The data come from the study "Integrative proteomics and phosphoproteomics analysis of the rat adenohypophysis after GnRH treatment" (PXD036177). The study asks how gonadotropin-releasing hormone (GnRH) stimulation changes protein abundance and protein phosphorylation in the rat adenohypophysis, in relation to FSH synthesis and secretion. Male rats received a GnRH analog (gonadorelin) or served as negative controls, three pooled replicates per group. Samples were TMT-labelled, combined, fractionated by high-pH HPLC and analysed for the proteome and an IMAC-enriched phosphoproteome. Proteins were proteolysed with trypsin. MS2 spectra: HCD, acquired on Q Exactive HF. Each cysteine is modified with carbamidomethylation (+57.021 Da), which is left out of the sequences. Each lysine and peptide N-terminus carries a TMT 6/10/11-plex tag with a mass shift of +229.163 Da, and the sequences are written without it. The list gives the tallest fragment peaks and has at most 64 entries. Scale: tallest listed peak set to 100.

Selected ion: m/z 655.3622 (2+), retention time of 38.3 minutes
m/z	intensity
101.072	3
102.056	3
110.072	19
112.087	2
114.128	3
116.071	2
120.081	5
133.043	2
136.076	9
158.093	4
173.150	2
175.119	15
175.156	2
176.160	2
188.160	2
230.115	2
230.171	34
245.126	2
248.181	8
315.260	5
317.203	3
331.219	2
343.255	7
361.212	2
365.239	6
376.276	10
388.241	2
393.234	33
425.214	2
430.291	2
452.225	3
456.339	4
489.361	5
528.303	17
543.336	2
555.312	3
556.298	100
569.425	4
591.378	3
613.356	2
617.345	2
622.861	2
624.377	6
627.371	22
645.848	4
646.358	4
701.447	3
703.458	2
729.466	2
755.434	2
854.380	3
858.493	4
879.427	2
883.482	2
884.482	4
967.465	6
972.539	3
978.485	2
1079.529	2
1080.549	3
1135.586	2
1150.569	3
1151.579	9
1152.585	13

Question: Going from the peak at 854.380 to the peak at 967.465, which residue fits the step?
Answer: A gap of 113.085 fits leucine or isoleucine (L/I), residue mass 113.084.

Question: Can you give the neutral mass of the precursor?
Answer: That works out to 1308.710 Da: (m/z − 1.00728) × 2.

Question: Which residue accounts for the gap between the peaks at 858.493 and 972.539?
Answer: The step is 114.046; asparagine (N) has residue mass 114.043 and matches it.

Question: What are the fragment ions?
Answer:
ion	m/z
y1 +R	175.119
y3 +NY	452.225
y6 +LCE	854.380
y7 +L	967.465
b1 +I	343.255
b2 +L	456.339
b3 +L	569.425
b5 +CE	858.493
b6 +N	972.539
b7 +Y	1135.586
y1-NH3	158.093
a1	315.260
p-H2O++	646.358
E immonium	102.056
R-NH3 immonium	112.087
C(cam) immonium	133.043
Y immonium	136.076
tag ion	230.171

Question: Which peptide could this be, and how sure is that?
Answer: ILLCENYR [secure, 99%]